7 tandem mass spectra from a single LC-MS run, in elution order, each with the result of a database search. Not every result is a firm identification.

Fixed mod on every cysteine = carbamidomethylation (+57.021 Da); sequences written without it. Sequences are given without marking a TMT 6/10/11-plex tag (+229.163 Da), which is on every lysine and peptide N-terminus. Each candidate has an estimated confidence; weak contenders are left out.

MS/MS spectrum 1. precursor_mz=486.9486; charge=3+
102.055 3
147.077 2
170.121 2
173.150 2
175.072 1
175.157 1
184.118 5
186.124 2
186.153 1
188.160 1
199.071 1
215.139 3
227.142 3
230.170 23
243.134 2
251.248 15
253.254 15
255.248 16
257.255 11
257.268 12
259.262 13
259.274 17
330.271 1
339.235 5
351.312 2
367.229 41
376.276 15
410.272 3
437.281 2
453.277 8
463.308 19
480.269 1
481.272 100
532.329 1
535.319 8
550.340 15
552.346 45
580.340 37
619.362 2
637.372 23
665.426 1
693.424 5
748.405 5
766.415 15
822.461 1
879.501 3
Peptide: HNVLESSSK - 0.90
PTMs: only the fixed ones | Formula: C57[13C]8H109N15[15N]2O20 | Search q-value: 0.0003 | Taxon: Mytilus galloprovincialis
Peaks accounted for: 481.272 (b2); 552.346 (a3); 367.229 (b1); 580.340 (b3); 230.170 (cleaved tag); 637.372 (y4); 463.308 (y2); 376.276 (y1); 550.340 (y3); 766.415 (y5); 453.277 (a2); 748.405 (y5-18); 184.118 (b1^2+); 693.424 (b4); 339.235 (a1); 102.055 (immonium E); 879.501 (y6); 215.139 (internal LE-28); 147.077 (internal SS-28); 619.362 (y4-18); 243.134 (internal LE); 665.426 (a4); 532.329 (y3-18); 175.072 (internal SS); 822.461 (b5)

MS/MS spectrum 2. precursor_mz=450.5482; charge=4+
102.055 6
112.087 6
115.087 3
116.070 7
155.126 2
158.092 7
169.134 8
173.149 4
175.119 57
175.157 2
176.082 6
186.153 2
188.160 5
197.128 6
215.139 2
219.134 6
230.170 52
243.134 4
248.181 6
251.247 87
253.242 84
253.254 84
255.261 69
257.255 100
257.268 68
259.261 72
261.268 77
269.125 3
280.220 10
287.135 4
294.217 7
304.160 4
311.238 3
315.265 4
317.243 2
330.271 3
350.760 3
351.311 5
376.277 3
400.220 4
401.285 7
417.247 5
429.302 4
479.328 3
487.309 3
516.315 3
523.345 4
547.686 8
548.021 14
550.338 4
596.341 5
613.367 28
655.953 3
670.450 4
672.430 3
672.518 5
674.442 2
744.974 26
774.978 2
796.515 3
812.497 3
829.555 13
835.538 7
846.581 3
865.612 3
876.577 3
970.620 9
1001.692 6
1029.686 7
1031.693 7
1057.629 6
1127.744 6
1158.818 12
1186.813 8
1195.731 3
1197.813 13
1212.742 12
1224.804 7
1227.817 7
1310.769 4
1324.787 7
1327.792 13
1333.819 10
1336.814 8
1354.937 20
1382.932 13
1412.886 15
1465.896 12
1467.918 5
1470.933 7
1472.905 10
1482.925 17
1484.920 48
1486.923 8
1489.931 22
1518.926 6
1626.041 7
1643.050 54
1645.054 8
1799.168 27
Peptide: KLEKPVLER - 0.90
PTMs: only the fixed ones | Formula: C74[13C]12H150N17[15N]3O20 | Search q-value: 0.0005
Peaks accounted for: 175.119 (y1); 230.170 (cleaved tag); 613.367 (y5); 1799.168 (precursor); 1354.937 (a6); 829.555 (b3); 1382.932 (b6); 1158.818 (a4); 1212.742 (y8); 970.620 (y6); 1186.813 (b4); 158.092 (y1-17); 294.217 (b1^2+); 102.055 (immonium E); 112.087 (immonium R-17); 417.247 (y3); 672.518 (a2); 596.341 (y5-17); 304.160 (y2); 550.338 (y7^2+); 287.135 (y2-17); 400.220 (y3-17); 350.760 (b2^2+); 1195.731 (y8-17); 516.315 (y4)

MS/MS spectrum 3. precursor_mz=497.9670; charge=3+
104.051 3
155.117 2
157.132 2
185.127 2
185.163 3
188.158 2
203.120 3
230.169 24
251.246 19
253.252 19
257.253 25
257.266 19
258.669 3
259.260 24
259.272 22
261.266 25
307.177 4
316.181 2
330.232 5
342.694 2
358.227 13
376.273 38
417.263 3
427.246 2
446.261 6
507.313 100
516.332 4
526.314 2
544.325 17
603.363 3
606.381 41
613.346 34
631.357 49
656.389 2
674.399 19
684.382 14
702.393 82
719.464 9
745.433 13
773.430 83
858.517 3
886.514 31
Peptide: QSVSAALVMK - 0.99
PTMs: only the fixed ones | Formula: C60[13C]8H120N14[15N]2O18S | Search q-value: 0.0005
Peaks accounted for: 507.313 (y2); 773.430 (b6); 702.393 (b5); 631.357 (b4); 606.381 (y3); 376.273 (y1); 613.346 (b4-18); 886.514 (b7); 230.169 (cleaved tag); 674.399 (a5); 544.325 (b3); 684.382 (b5-18); 745.433 (a6); 358.227 (b1); 719.464 (y4); 330.232 (a1); 516.332 (a3); 858.517 (a7); 603.363 (a4); 104.051 (immonium M); 417.263 (a2); 185.127 (internal AL); 427.246 (b2-18); 526.314 (b3-18); 157.132 (internal AL-28)

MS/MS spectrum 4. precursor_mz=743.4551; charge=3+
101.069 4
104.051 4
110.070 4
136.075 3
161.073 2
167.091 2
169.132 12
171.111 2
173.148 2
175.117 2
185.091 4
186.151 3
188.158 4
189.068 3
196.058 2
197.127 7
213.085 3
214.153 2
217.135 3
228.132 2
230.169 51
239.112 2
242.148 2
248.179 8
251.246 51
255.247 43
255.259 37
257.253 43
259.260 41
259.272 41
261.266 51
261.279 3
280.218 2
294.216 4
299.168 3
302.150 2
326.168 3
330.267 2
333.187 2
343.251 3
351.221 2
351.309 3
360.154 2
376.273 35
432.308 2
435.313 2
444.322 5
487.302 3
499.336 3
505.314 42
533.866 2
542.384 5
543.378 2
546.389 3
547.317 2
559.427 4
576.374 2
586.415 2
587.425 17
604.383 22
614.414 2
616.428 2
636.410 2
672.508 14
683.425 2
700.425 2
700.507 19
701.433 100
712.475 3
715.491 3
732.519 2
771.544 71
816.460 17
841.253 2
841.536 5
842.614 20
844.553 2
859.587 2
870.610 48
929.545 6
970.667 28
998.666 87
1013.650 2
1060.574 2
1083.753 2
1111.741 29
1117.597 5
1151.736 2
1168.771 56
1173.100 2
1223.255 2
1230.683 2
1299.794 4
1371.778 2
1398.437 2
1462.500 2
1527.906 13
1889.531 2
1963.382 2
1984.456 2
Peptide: KLAVQLGMLDPVEK - 0.99
PTMs: only the fixed ones | Formula: C93[13C]12H181N20[15N]3O26S | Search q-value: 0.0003 | Taxon: Mytilus galloprovincialis
Peaks accounted for: 701.433 (y4); 998.666 (b5); 771.544 (b3); 1168.771 (b7); 230.169 (cleaved tag); 870.610 (b4); 505.314 (y2); 376.273 (y1); 1111.741 (b6); 970.667 (a5); 604.383 (y3); 842.614 (a4); 700.507 (b2); 816.460 (y5); 587.425 (b1); 672.508 (a2); 1527.906 (b10); 169.132 (internal PV-28); 197.127 (internal PV); 929.545 (y6); 1117.597 (y8); 104.051 (immonium M); 559.427 (a1); 294.216 (b1^2+); 101.069 (immonium Q); 185.091 (internal DP-28); 299.168 (internal AVQ); 213.085 (internal DP); 487.302 (y2-18); 326.168 (internal LDP); 189.068 (internal GM); 1060.574 (y7); 214.153 (internal QL-28); 242.148 (internal QL); 683.425 (y4-18); 1083.753 (a6); 1230.683 (y9); 228.132 (internal VQ); 576.374 (b7-17^2+); 302.150 (internal LGM); 351.221 (y4^2+); 360.154 (internal MLD); 1151.736 (b7-17); 171.111 (internal AV); 161.073 (internal GM-28)

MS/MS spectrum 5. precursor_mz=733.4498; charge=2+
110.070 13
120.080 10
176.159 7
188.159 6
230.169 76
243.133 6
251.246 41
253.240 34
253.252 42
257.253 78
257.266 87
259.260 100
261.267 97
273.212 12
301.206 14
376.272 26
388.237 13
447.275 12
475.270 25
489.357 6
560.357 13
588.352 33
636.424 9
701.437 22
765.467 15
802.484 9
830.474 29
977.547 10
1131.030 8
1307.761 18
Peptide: ASSLLEFLK - 0.99
PTMs: only the fixed ones | Formula: C63[13C]8H118N12[15N]2O18 | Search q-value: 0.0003
Peaks accounted for: 230.169 (cleaved tag); 588.352 (b4); 830.474 (b6); 376.272 (y1); 475.270 (b3); 701.437 (b5); 765.467 (y4); 301.206 (b1); 388.237 (b2); 560.357 (a4); 273.212 (a1); 447.275 (a3); 977.547 (b7); 120.080 (immonium F); 636.424 (y3); 802.484 (a6); 489.357 (y2)

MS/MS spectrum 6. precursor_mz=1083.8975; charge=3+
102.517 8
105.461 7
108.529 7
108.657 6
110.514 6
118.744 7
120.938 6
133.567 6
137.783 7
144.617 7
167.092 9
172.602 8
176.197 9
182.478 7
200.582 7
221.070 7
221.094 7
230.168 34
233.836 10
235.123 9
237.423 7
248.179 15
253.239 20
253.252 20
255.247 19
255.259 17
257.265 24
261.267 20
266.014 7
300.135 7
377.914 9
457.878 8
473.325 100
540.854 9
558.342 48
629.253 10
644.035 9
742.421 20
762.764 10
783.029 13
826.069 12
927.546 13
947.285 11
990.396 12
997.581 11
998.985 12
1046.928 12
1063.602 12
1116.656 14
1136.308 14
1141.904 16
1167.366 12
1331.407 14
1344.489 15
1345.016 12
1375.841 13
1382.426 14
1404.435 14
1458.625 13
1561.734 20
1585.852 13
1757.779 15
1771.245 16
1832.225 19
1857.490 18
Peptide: AGSIPSLAAGVVCGGLMGVGAYQTSQDPK - 0.60
Peaks accounted for: 473.325 (y2); 558.342 (b4); 230.168 (cleaved tag); 742.421 (b6); 997.581 (b9)

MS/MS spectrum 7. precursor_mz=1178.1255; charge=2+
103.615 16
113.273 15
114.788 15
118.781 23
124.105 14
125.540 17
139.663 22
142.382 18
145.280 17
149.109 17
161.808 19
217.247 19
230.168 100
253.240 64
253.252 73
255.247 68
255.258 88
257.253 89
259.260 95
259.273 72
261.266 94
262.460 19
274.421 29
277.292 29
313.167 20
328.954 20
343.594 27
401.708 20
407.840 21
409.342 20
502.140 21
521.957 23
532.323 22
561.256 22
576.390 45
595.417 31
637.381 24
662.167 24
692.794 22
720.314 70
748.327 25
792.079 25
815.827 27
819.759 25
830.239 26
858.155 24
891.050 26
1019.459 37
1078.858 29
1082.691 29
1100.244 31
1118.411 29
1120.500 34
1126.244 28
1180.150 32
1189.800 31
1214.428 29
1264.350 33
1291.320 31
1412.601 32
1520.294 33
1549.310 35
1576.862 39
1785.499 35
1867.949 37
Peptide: TGCGDIADTVVSGFVASLK - 0.60
Peaks accounted for: 230.168 (cleaved tag); 720.314 (b5); 576.390 (y3); 1019.459 (b8); 1120.500 (b9)

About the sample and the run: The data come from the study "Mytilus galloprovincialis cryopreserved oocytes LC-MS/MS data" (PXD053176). The origin of the sample is Mytilus galloprovincialis. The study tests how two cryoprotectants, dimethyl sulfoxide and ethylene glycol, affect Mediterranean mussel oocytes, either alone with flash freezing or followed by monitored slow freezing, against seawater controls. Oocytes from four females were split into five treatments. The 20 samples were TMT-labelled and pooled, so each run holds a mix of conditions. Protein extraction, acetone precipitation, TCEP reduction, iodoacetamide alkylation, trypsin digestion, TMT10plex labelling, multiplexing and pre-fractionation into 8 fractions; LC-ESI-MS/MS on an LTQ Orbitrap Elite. Recorded for this sample: material: oocytes; multiplexed conditions: seawater control, DMSO 1.5 M, ethylene glycol 1.5 M, each cryoprotectant with flash freezing or monitored slow freezing; fraction: 7. Protein cleavage by trypsin. Spectra were acquired on LTQ Orbitrap Elite.